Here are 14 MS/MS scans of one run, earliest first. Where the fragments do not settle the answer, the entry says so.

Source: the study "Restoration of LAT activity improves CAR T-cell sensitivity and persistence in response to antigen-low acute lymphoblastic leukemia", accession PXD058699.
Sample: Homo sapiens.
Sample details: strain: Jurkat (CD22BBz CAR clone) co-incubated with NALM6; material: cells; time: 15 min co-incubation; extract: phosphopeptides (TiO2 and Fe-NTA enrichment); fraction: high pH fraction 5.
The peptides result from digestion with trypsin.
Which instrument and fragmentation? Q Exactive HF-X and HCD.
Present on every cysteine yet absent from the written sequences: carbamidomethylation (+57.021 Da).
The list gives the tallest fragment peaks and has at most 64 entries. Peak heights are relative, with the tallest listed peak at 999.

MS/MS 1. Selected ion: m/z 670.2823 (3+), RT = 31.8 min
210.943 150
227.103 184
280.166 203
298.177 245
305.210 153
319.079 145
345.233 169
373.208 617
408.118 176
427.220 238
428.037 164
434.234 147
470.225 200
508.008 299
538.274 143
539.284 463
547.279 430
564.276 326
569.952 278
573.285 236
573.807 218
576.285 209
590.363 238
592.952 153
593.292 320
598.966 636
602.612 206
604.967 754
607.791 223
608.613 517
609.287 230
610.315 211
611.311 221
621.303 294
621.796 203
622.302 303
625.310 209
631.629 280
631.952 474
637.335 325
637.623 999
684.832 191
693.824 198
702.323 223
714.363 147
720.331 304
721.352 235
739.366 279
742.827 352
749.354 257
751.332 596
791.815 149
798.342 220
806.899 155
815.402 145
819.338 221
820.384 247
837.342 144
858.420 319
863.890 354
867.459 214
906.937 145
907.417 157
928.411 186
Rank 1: SPLEHSS[Phospho]PEKEAPS[Phospho]PEK
Posterior probability: 70%
Other contenders: SPLEHS[Phospho]SPEKEAPS[Phospho]PEK (30%)
Protein's organism: Homo sapiens
Ion assignments for the first candidate:
| m/z | ion |
|---|---|
| 373.208 | y3 |
| 837.342 | y7 |
| 791.815 | y13^2+ |
| 298.177 | b3 |
| 427.220 | b4 |
| 564.276 | b5 |
| 539.284 | y5-H3PO4 |
| 739.366 | y7-H3PO4 |
| 819.338 | y7-H2O |
| 867.459 | y8-H3PO4 |
| 434.234 | y8-H3PO4^2+ |
| 547.279 | y10-H3PO4^2+ |
| 742.827 | y13-H3PO4^2+ |
| 863.890 | y15-H3PO4^2+ |
| 280.166 | b3-H2O |
| 720.331 | b7-H3PO4 |
| 637.623 | precursor-H3PO4^3+ |

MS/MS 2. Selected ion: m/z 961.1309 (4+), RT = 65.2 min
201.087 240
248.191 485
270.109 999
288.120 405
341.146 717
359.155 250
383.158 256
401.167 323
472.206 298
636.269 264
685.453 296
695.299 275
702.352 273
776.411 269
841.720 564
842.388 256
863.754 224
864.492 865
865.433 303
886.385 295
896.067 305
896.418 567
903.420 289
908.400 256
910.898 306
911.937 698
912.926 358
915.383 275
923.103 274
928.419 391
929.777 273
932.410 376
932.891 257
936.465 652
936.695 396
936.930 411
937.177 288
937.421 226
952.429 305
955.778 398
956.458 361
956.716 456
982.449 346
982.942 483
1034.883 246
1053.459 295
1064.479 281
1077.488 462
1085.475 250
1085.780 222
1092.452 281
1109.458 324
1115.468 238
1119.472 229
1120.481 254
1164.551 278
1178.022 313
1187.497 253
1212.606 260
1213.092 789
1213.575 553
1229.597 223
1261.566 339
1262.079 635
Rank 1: SPSEAADEVCALEEKEPQKNES[Phospho]SNAS[Phospho]EEEACEK
Posterior probability: 25%
Other contenders: SPSEAADEVCALEEKEPQKNESS[Phospho]NAS[Phospho]EEEACEK (20%); SPSEAADEVCALEEKEPQKNES[Phospho]S[Phospho]NASEEEACEK (10%)
Ion assignments for the first candidate:
| m/z | ion |
|---|---|
| 636.269 | y5 |
| 383.158 | y6^2+ |
| 401.167 | b4 |
| 472.206 | b5 |
| 886.385 | b9 |
| 863.754 | y14-NH3^2+ |

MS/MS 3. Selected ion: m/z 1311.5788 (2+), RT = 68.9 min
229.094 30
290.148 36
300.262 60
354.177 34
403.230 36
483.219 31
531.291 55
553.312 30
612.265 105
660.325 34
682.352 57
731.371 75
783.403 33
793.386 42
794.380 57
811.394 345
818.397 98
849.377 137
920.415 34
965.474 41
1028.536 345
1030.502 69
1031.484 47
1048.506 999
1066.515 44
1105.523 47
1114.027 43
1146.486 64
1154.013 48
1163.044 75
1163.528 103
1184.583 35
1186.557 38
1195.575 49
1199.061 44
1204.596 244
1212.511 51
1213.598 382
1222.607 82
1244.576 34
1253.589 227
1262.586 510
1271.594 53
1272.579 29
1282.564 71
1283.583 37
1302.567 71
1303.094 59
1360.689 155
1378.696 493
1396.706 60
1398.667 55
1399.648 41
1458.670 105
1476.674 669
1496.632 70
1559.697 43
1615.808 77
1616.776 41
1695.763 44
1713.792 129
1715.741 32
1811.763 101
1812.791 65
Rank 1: KAPAGQEEPGT[Phospho]PPSS[Phospho]PLSAEQLDR
Posterior probability: 85%
Other contenders: KAPAGQEEPGT[Phospho]PPS[Phospho]SPLSAEQLDR (15%)
Protein's organism: Homo sapiens
Ion assignments for the first candidate:
| m/z | ion |
|---|---|
| 290.148 | y2 |
| 403.230 | y3 |
| 531.291 | y4 |
| 660.325 | y5 |
| 731.371 | y6 |
| 818.397 | y7 |
| 1028.536 | y9 |
| 1282.564 | y11 |
| 1476.674 | y13 |
| 1811.763 | y16 |
| 553.312 | b6 |
| 682.352 | b7 |
| 811.394 | b8 |
| 965.474 | b10 |
| 1146.486 | b11 |
| 1184.583 | y11-H3PO4 |
| 1378.696 | y13-H3PO4 |
| 1458.670 | y13-H2O |
| 1559.697 | y14-H3PO4 |
| 1713.792 | y16-H3PO4 |
| 793.386 | b8-H2O |
| 794.380 | b8-NH3 |
| 1048.506 | b11-H3PO4 |
| 1496.632 | b15-H3PO4 |
| 783.403 | a8 |
| 1262.586 | precursor-H3PO4^2+ |
| 1302.567 | precursor-H2O^2+ |
| 354.177 | internal PAGQ |
| 483.219 | internal PAGQE |
| 612.265 | internal PAGQEE |

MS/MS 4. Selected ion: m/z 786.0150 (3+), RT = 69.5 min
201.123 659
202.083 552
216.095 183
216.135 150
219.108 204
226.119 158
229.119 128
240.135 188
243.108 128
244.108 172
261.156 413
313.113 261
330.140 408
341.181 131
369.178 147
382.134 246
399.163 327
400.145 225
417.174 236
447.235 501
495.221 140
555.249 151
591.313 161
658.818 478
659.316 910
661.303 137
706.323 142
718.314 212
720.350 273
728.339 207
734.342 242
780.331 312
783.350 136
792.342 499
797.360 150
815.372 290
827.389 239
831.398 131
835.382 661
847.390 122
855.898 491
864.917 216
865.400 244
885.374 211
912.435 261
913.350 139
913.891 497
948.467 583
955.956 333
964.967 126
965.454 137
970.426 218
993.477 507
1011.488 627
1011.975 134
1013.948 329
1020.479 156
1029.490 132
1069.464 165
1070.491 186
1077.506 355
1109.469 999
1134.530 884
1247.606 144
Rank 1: SNQSLGWGDSSKPVSS[Phospho]PDWNK
Posterior probability: 90%
Other contenders: SNQSLGWGDSSKPVS[Phospho]SPDWNK (5%)
Protein's organism: Homo sapiens
Ion assignments for the first candidate:
| m/z | ion |
|---|---|
| 261.156 | y2 |
| 447.235 | y3 |
| 659.316 | y5 |
| 913.350 | y7 |
| 1109.469 | y9 |
| 706.323 | y12^2+ |
| 792.342 | y14^2+ |
| 885.374 | y15^2+ |
| 913.891 | y16^2+ |
| 970.426 | y17^2+ |
| 1013.948 | y18^2+ |
| 202.083 | b2 |
| 330.140 | b3 |
| 417.174 | b4 |
| 728.339 | y6-H3PO4 |
| 815.372 | y7-H3PO4 |
| 1011.488 | y9-H3PO4 |
| 964.967 | y18-H3PO4^2+ |
| 1069.464 | y19-NH3^2+ |
| 313.113 | b3-NH3 |
| 399.163 | b4-H2O |
| 400.145 | b4-NH3 |
| 780.331 | precursor-NH3^3+ |
| 201.123 | internal SL |
| 216.135 | internal SK |
| 243.108 | internal NQ |
| 244.108 | internal GW |

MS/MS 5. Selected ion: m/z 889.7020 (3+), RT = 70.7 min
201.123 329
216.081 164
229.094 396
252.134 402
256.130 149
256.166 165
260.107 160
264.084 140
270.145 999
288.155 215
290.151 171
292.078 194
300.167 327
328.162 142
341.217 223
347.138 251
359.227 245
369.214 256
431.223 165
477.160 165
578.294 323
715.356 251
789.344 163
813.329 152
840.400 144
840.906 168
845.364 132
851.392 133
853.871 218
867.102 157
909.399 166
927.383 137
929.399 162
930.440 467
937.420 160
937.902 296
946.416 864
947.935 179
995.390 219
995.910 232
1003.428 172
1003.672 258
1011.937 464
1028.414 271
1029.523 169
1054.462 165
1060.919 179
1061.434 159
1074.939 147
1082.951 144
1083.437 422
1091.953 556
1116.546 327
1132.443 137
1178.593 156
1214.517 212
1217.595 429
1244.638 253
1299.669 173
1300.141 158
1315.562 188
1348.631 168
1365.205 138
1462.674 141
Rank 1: LSSVCMGQEDNMTSVTNHFSQS[Phospho]K
Posterior probability: 70%
Other contenders: LSSVCMGQEDNMTSVTNHFS[Phospho]QSK (30%)
Protein's organism: Homo sapiens
Ion assignments for the first candidate:
| m/z | ion |
|---|---|
| 813.329 | y6 |
| 927.383 | y7 |
| 1028.414 | y8 |
| 1214.517 | y10 |
| 1315.562 | y11 |
| 995.390 | y17^2+ |
| 1060.919 | y18^2+ |
| 201.123 | b2 |
| 288.155 | b3 |
| 431.223 | y4-H3PO4 |
| 578.294 | y5-H3PO4 |
| 715.356 | y6-H3PO4 |
| 930.440 | y8-H3PO4 |
| 1029.523 | y9-H3PO4 |
| 1116.546 | y10-H3PO4 |
| 1217.595 | y11-H3PO4 |
| 1348.631 | y12-H3PO4 |
| 1462.674 | y13-H3PO4 |
| 789.344 | y14-H3PO4^2+ |
| 853.871 | y15-H3PO4^2+ |
| 946.416 | y17-H3PO4^2+ |
| 1011.937 | y18-H3PO4^2+ |
| 1091.953 | y19-H3PO4^2+ |
| 270.145 | b3-H2O |
| 369.214 | b4-H2O |
| 845.364 | b8-H2O |
| 1061.434 | b19-NH3^2+ |
| 260.107 | internal VC |
| 264.084 | internal CM-CO |
| 292.078 | internal CM |
| 347.138 | internal SVC |
| 477.160 | internal CMGQ |

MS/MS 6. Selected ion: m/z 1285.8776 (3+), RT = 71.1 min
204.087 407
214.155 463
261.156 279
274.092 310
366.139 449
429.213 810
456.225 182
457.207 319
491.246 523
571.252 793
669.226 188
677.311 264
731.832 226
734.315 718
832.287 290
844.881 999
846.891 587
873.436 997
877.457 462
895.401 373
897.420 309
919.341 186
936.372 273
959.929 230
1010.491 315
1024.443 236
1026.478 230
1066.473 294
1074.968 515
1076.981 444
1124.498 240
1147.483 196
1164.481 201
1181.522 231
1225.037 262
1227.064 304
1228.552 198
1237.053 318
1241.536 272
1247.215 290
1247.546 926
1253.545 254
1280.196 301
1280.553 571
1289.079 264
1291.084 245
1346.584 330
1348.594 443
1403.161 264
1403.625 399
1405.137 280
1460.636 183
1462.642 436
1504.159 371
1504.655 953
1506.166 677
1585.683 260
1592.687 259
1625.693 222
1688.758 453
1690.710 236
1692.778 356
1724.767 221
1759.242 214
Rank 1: QIS[Phospho]YNYSDLDQSNVTEETPEGEEHHPVADTENK
Posterior probability: 85%
Other contenders: QISY[Phospho]NYSDLDQSNVTEETPEGEEHHPVADTENK (10%)
Protein's organism: Homo sapiens
Ion assignments for the first candidate:
| m/z | ion |
|---|---|
| 261.156 | y2 |
| 491.246 | y4 |
| 677.311 | y6 |
| 873.436 | y8 |
| 1010.491 | y9 |
| 1462.642 | y13 |
| 731.832 | y13^2+ |
| 1688.758 | y15 |
| 844.881 | y15^2+ |
| 895.401 | y16^2+ |
| 959.929 | y17^2+ |
| 1024.443 | y18^2+ |
| 1074.968 | y19^2+ |
| 1124.498 | y20^2+ |
| 1181.522 | y21^2+ |
| 1225.037 | y22^2+ |
| 1289.079 | y23^2+ |
| 1346.584 | y24^2+ |
| 1460.636 | y26^2+ |
| 1504.159 | y27^2+ |
| 1585.683 | y28^2+ |
| 1164.481 | b9 |
| 1625.693 | b28^2+ |
| 1280.553 | y23-NH3^2+ |
| 669.226 | b5-NH3 |
| 832.287 | b6-NH3 |
| 1066.473 | b9-H3PO4 |
| 214.155 | a2 |
| 1280.196 | precursor-NH3^3+ |
| 1504.655 | y27^2+ isotope |

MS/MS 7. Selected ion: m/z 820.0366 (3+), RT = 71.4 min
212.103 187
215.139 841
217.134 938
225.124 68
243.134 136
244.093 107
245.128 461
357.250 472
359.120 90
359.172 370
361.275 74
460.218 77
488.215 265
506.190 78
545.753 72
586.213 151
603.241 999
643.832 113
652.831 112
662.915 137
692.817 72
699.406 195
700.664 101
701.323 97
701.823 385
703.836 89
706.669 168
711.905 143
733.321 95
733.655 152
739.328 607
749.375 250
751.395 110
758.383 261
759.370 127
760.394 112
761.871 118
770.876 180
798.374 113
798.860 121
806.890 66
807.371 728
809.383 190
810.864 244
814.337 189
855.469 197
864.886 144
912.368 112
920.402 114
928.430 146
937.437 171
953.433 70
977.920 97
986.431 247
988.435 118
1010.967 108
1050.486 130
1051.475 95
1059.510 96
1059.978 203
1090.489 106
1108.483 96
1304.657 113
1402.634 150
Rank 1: EIPFNEDPNPNTHS[Phospho]SGPSTPLK
Posterior probability: 45%
Other contenders: EIPFNEDPNPNTHSS[Phospho]GPSTPLK (45%)
Protein's organism: Homo sapiens
Ion assignments for the first candidate:
| m/z | ion |
|---|---|
| 357.250 | y3 |
| 699.406 | y7 |
| 953.433 | y9 |
| 1090.489 | y10 |
| 545.753 | y10^2+ |
| 1402.634 | y13 |
| 701.823 | y13^2+ |
| 807.371 | y15^2+ |
| 864.886 | y16^2+ |
| 986.431 | y18^2+ |
| 1059.978 | y19^2+ |
| 1108.483 | y20^2+ |
| 739.328 | y20^3+ |
| 243.134 | b2 |
| 855.469 | y9-H3PO4 |
| 1304.657 | y13-H3PO4 |
| 652.831 | y13-H3PO4^2+ |
| 692.817 | y13-H2O^2+ |
| 758.383 | y15-H3PO4^2+ |
| 798.374 | y15-H2O^2+ |
| 798.860 | y15-NH3^2+ |
| 920.402 | y17-H2O^2+ |
| 937.437 | y18-H3PO4^2+ |
| 977.920 | y18-NH3^2+ |
| 1010.967 | y19-H3PO4^2+ |
| 1059.510 | y20-H3PO4^2+ |
| 225.124 | b2-H2O |
| 215.139 | a2 |
| 212.103 | internal PN |
| 217.134 | internal PF-CO |
| 244.093 | internal NE |
| 245.128 | internal PF |
| 359.120 | internal NED |
| 359.172 | internal PFN |
| 488.215 | internal PFNE |
| 506.190 | internal FNED |
| 603.241 | internal PFNED |

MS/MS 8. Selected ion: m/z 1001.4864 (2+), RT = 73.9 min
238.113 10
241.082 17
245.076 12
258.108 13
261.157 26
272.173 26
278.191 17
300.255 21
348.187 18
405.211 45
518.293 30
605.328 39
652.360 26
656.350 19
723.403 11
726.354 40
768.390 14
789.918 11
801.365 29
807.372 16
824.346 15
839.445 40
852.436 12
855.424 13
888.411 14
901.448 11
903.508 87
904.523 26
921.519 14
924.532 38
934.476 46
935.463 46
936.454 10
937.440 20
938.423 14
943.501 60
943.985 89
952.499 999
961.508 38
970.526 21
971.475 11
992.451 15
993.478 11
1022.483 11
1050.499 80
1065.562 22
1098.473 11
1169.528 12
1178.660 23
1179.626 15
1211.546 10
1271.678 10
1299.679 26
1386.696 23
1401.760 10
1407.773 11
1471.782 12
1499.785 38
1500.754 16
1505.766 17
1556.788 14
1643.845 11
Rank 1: LSGS[Phospho]RQDLIPSYSLGSNK
Posterior probability: 80%
Other contenders: LS[Phospho]GSRQDLIPSYSLGSNK (20%)
Protein's organism: Homo sapiens
Ion assignments for the first candidate:
| m/z | ion |
|---|---|
| 261.157 | y2 |
| 348.187 | y3 |
| 405.211 | y4 |
| 518.293 | y5 |
| 605.328 | y6 |
| 768.390 | y7 |
| 855.424 | y8 |
| 1065.562 | y10 |
| 1178.660 | y11 |
| 1050.499 | b9 |
| 934.476 | y9-H2O |
| 852.436 | y16-H3PO4^2+ |
| 726.354 | b7-H3PO4 |
| 839.445 | b8-H3PO4 |
| 1299.679 | b12-H3PO4 |
| 1386.696 | b13-H3PO4 |
| 1499.785 | b14-H3PO4 |
| 1643.845 | b16-H3PO4 |
| 952.499 | precursor-H3PO4^2+ |

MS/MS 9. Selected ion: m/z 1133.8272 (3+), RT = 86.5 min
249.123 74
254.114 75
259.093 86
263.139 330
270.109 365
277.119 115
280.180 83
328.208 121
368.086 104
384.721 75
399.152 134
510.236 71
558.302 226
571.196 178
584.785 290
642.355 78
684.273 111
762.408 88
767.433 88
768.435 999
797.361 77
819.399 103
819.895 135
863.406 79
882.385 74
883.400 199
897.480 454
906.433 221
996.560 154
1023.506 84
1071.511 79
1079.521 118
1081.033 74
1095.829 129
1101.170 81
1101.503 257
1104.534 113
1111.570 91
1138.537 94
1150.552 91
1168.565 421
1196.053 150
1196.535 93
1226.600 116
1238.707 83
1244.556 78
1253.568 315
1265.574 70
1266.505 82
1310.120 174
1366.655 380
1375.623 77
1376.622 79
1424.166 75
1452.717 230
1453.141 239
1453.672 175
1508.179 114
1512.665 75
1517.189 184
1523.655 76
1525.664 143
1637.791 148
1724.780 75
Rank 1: YSNS[Phospho]NNSAGSGASSPLTSPSSPTPPSTSVEHAPF
Posterior probability: 15%
Other contenders: YSNSNNS[Phospho]AGSGASSPLTSPSSPTPPSTSVEHAPF (15%); YS[Phospho]NSNNSAGSGASSPLTSPSSPTPPSTSVEHAPF (10%); YSNSNNSAGSGASS[Phospho]PLTSPSSPTPPSTSVEHAPF (10%)
Ion assignments for the first candidate:
| m/z | ion |
|---|---|
| 263.139 | y2 |
| 1071.511 | y10 |
| 1168.565 | y11 |
| 584.785 | y11^2+ |
| 1366.655 | y13 |
| 1453.672 | y14 |
| 1637.791 | y16 |
| 819.399 | y16^2+ |
| 1724.780 | y17 |
| 1150.552 | y11-H2O |
| 1266.505 | b14-H3PO4 |
| 1101.170 | precursor-H3PO4^3+ |
| 819.895 | y16^2+ isotope |
| 1101.503 | precursor-H3PO4^3+ isotope |

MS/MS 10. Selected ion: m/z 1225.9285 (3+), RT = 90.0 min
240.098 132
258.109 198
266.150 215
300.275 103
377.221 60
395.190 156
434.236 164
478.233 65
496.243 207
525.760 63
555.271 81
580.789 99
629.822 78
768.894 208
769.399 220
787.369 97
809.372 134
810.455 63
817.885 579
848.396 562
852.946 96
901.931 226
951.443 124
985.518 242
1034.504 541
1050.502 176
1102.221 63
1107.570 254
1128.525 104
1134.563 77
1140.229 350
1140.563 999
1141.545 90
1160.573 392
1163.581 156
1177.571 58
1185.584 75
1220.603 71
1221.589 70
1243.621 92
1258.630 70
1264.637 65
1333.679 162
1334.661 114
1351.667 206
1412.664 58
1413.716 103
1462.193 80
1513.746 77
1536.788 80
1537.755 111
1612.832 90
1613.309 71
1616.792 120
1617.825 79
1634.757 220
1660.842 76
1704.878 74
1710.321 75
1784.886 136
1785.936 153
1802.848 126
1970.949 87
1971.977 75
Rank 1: EQPPAETPTDAAVLTSPPAPAPPVT[Phospho]PSKPMAGTTDR
Posterior probability: 90%
Protein's organism: Homo sapiens
Ion assignments:
| m/z | ion |
|---|---|
| 848.396 | y8 |
| 1160.573 | y11 |
| 580.789 | y11^2+ |
| 1634.757 | y15 |
| 817.885 | y15^2+ |
| 901.931 | y17^2+ |
| 1034.504 | y20^2+ |
| 1128.525 | y22^2+ |
| 1413.716 | y28^2+ |
| 1462.193 | y29^2+ |
| 1140.229 | y34^3+ |
| 258.109 | b2 |
| 951.443 | b9 |
| 1970.949 | b20 |
| 1243.621 | y12-H3PO4 |
| 1536.788 | y15-H3PO4 |
| 768.894 | y15-H3PO4^2+ |
| 809.372 | y15-NH3^2+ |
| 1704.878 | y17-H3PO4 |
| 852.946 | y17-H3PO4^2+ |
| 985.518 | y20-H3PO4^2+ |
| 1660.842 | y34-H3PO4^2+ |
| 240.098 | b2-H2O |
| 1784.886 | b18-H2O |
| 266.150 | internal PPA |
| 395.190 | internal PPAE |
| 496.243 | internal PPAET |
| 769.399 | y15-H3PO4^2+ isotope |
| 1140.563 | y34^3+ isotope |

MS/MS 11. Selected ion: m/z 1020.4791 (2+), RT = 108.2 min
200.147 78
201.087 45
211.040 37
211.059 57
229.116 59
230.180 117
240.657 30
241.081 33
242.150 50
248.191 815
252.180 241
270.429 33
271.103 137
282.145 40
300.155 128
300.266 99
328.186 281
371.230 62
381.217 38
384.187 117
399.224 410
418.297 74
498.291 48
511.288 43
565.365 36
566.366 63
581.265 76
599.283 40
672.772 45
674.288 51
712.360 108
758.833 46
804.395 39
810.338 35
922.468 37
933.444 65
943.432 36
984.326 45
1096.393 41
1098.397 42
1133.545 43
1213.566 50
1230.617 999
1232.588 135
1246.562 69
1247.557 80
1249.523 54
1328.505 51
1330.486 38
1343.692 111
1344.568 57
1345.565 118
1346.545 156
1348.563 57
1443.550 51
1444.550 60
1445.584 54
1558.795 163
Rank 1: S[Phospho]NSISQIPSLEEMQQLR
Posterior probability: 75%
Other contenders: SNS[Phospho]ISQIPSLEEMQQLR (10%)
Protein's organism: Homo sapiens
Ion assignments for the first candidate:
| m/z | ion |
|---|---|
| 804.395 | y6 |
| 933.444 | y7 |
| 1133.545 | y9 |
| 1230.617 | y10 |
| 1343.692 | y11 |
| 1558.795 | y13 |
| 810.338 | b7 |
| 1213.566 | y10-NH3 |
| 271.103 | b3-H3PO4 |
| 384.187 | b4-H3PO4 |
| 599.283 | b6-H3PO4 |
| 712.360 | b7-H3PO4 |
| 1348.563 | b12-NH3 |

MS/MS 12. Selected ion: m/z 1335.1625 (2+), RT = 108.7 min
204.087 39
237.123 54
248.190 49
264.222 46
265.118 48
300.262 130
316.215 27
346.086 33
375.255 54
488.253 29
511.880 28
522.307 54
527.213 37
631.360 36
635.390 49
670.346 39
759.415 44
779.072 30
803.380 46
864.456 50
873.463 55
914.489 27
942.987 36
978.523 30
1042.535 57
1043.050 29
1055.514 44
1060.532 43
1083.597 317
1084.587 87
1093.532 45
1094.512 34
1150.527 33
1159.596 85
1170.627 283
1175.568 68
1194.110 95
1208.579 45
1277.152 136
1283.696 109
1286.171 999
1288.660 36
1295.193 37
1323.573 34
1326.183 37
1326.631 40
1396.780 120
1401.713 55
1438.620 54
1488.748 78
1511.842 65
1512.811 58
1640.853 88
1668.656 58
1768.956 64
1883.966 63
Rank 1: ALS[Phospho]YASLDKEDLLSPINQNTLQR
Posterior probability: 95%
Protein's organism: Homo sapiens
Ion assignments:
| m/z | ion |
|---|---|
| 631.360 | y5 |
| 759.415 | y6 |
| 873.463 | y7 |
| 1083.597 | y9 |
| 1170.627 | y10 |
| 1283.696 | y11 |
| 1396.780 | y12 |
| 1511.842 | y13 |
| 1640.853 | y14 |
| 1768.956 | y15 |
| 1883.966 | y16 |
| 1042.535 | y18^2+ |
| 1159.596 | y20^2+ |
| 1194.110 | y21-H3PO4^2+ |
| 488.253 | b5-H3PO4 |
| 803.380 | b8-H3PO4 |
| 1060.532 | b10-H3PO4 |
| 1175.568 | b11-H3PO4 |
| 1288.660 | b12-H3PO4 |
| 1401.713 | b13-H3PO4 |
| 1488.748 | b14-H3PO4 |
| 1286.171 | precursor-H3PO4^2+ |
| 1326.183 | precursor-H2O^2+ |
| 1326.631 | precursor-NH3^2+ |

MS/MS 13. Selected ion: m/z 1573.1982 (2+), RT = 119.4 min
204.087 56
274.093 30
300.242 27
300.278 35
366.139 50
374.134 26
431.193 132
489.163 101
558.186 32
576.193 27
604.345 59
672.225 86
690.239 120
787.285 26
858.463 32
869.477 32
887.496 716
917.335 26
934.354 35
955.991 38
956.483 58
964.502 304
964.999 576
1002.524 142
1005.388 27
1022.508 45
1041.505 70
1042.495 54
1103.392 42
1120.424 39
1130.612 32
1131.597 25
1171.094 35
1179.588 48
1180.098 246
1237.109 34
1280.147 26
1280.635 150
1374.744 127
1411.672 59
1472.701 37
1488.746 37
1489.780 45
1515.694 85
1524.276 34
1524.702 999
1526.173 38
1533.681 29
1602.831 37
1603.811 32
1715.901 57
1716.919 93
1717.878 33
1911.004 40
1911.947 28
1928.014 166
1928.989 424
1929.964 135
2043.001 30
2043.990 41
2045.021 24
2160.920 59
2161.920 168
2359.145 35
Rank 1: [Acetyl]-S[Phospho]DFDSNPFADPDLNNPFKDPSVTQVTR
Posterior probability: 98%
Protein's organism: Homo sapiens
Ion assignments:
| m/z | ion |
|---|---|
| 604.345 | y5 |
| 887.496 | y8 |
| 1002.524 | y9 |
| 1130.612 | y10 |
| 1374.744 | y12 |
| 1602.831 | y14 |
| 1715.901 | y15 |
| 858.463 | y15^2+ |
| 1928.014 | y17 |
| 964.502 | y17^2+ |
| 2043.001 | y18 |
| 1179.588 | y21^2+ |
| 1280.147 | y23^2+ |
| 1103.392 | b9 |
| 869.477 | y8-H2O |
| 955.991 | y17-NH3^2+ |
| 1171.094 | y21-NH3^2+ |
| 374.134 | b3-H3PO4 |
| 489.163 | b4-H3PO4 |
| 576.193 | b5-H3PO4 |
| 690.239 | b6-H3PO4 |
| 787.285 | b7-H3PO4 |
| 934.354 | b8-H3PO4 |
| 1005.388 | b9-H3PO4 |
| 1120.424 | b10-H3PO4 |
| 2160.920 | b19-H3PO4 |
| 431.193 | internal PFAD |
| 964.999 | y17^2+ isotope |
| 1716.919 | y15 isotope |
| 2043.990 | y18 isotope |

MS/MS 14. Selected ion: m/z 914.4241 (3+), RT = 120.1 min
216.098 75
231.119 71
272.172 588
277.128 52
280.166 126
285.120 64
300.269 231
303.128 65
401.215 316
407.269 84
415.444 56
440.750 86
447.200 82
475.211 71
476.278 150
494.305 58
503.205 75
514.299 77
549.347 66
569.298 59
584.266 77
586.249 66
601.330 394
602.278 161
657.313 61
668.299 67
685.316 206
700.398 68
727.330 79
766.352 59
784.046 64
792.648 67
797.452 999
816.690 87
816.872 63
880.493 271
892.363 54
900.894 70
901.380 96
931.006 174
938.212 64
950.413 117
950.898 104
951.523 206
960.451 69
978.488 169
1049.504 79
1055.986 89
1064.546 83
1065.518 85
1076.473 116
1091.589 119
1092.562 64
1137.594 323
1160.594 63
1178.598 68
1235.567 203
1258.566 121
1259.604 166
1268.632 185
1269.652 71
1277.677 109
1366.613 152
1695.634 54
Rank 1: TNSAEVT[Phospho]PPVLSVMGEAT[Phospho]PVSIEPR
Posterior probability: 99%
Protein's organism: Homo sapiens
Ion assignments:
| m/z | ion |
|---|---|
| 272.172 | y2 |
| 401.215 | y3 |
| 514.299 | y4 |
| 601.330 | y5 |
| 700.398 | y6 |
| 797.452 | y7 |
| 1049.504 | y9 |
| 1235.567 | y11 |
| 1366.613 | y12 |
| 216.098 | b2 |
| 303.128 | b3 |
| 503.205 | b5 |
| 602.278 | b6 |
| 1076.473 | b10 |
| 880.493 | y8-H3PO4 |
| 960.451 | y8-H2O |
| 440.750 | y8-H3PO4^2+ |
| 951.523 | y9-H3PO4 |
| 1137.594 | y11-H3PO4 |
| 569.298 | y11-H3PO4^2+ |
| 1268.632 | y12-H3PO4 |
| 931.006 | y18-H3PO4^2+ |
| 285.120 | b3-H2O |
| 584.266 | b6-H2O |
| 685.316 | b7-H3PO4 |
| 978.488 | b10-H3PO4 |
| 1178.598 | b12-H3PO4 |
| 1258.566 | b12-H2O |
| 1277.677 | b13-H3PO4 |
| 475.211 | a5 |